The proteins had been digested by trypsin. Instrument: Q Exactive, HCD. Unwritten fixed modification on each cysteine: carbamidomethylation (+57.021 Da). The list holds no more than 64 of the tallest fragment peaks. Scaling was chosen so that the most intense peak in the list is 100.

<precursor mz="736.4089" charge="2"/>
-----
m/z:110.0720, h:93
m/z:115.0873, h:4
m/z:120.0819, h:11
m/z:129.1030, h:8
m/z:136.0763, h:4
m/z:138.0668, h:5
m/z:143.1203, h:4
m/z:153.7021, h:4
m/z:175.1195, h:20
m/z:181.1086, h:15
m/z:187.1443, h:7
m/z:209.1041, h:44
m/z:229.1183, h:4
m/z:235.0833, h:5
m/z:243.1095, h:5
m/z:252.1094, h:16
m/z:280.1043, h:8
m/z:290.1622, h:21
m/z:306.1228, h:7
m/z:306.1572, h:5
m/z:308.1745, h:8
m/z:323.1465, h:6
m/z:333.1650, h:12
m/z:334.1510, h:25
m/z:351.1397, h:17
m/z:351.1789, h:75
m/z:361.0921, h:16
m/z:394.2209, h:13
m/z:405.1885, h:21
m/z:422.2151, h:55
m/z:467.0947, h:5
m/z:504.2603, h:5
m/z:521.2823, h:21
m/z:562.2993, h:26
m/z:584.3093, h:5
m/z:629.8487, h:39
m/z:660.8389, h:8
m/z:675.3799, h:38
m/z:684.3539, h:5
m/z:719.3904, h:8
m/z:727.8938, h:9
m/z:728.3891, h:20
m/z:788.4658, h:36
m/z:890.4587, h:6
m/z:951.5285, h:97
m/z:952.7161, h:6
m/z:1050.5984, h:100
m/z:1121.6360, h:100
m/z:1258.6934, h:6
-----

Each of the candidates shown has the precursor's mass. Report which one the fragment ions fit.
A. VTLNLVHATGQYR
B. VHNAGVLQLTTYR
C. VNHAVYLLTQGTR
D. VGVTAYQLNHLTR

Candidate C. Totals of matched b and y ions: 1 for A, 5 for B, 13 for C and 1 for D.

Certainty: secure, 98%
Interpreted peaks: [(110.0720, "immonium H"), (136.0763, "immonium Y"), (175.1195, "y1"), (181.1086, "internal-HA-CO"), (209.1041, "internal-HA"), (252.1094, "internal-NH"), (308.1745, "internal-HAV"), (323.1465, "internal-NHA"), (333.1650, "b3-H2O"), (334.1510, "b3-NH3"), (351.1789, "b3"), (394.2209, "a4"), (405.1885, "b4-NH3"), (422.2151, "b4"), (504.2603, "b5-NH3"), (521.2823, "b5"), (562.2993, "y5"), (629.8487, "y11^2"), (675.3799, "y6"), (684.3539, "b6"), (727.8938, "prec-NH3^2"), (788.4658, "y7"), (951.5285, "y8"), (1050.5984, "y9"), (1121.6360, "y10"), (1258.6934, "y11")]